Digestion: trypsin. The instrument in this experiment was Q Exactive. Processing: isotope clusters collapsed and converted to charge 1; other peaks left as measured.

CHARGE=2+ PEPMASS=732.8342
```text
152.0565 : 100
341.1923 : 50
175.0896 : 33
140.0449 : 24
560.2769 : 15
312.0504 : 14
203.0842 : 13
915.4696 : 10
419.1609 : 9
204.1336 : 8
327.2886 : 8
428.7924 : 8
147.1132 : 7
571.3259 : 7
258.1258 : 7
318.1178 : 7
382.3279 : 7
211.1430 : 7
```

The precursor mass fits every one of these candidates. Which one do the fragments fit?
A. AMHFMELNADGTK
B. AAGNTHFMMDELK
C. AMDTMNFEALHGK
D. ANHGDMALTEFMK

Option C, AMDTMNFEALHGK.

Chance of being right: 0.99
Peak assignments: 147.1132 [y1], 204.1336 [y2], 341.1923 [y3], 915.4696 [y8], 203.0842 [b2], 318.1178 [b3], 419.1609 [b4], 175.0896 [a2]